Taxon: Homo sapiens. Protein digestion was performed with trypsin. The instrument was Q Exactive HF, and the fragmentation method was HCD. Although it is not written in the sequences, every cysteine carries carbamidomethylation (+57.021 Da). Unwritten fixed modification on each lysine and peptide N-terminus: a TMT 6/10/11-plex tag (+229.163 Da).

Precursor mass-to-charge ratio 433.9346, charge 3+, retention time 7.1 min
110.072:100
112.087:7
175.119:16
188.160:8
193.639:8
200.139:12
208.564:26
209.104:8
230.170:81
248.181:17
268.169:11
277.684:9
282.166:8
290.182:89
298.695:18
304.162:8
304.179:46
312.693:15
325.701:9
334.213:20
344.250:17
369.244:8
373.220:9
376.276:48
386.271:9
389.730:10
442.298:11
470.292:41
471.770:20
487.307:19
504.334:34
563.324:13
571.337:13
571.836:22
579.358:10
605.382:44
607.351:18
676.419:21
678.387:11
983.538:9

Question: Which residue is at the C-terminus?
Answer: Lysine (K)

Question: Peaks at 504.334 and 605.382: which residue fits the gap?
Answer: The distance between the peaks is 101.048, which fits the residue mass of threonine (T), 101.048.

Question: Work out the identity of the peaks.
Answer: y1+ +K = 376.276 | y2+ +Q = 504.334 | y3+ +T = 605.382 | y4+ +A = 676.419 | b1+ +R = 386.271 | b1++ = 193.639 | b3++ +TH = 312.693 | y2-NH3+ = 487.307 | b2-NH3+ = 470.292 | b3-NH3+ = 607.351 | b3-NH3++ = 304.179 | b4-NH3+ = 678.387 | b5-H2O++ = 389.730 | internal HA = 209.104 | immonium H = 110.072 | immonium R-NH3 = 112.087 | intact tag = 230.170

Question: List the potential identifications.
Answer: RTHATQK
Match probability: 99%
Other possibilities: nothing close

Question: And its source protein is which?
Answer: Proton-coupled zinc antiporter SLC30A1 (SLC30A1, Q9Y6M5), residues 63 to 69.